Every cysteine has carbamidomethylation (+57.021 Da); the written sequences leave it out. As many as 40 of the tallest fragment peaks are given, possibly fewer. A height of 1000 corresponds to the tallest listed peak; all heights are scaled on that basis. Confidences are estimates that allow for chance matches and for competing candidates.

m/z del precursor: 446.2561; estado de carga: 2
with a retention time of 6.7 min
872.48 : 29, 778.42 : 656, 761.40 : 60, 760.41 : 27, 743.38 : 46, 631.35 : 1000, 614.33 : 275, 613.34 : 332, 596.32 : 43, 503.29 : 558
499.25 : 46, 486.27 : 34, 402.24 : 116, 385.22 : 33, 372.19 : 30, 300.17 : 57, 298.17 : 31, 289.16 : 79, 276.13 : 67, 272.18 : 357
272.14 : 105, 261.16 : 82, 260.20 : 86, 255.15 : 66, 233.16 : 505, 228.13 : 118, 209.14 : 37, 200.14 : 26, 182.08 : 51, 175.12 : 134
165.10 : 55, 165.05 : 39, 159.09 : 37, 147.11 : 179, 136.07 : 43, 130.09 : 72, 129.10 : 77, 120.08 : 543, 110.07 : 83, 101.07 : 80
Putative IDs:
1) IFQTLNR | 0.99
Chemical formula: C40H66N12O11
Cleavages seen: 6 of 6
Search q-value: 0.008
Residues the ladder does not order: none
Interpreted peaks: 101.07 imm. Q, 120.08 imm. F, 175.12 y1, 228.13 internal-LN, 233.16 a2, 261.16 b2, 272.14 y2-NH3, 289.16 y2, 372.19 b3-NH3, 385.22 y3-NH3, 402.24 y3, 486.27 y4-NH3, 503.29 y4, 613.34 y5-H2O, 614.33 y5-NH3, 631.35 y5, 760.41 y6-H2O, 761.40 y6-NH3, 778.42 y6

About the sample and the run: Protease: trypsin. Spectra were acquired on Orbitrap Fusion Lumos.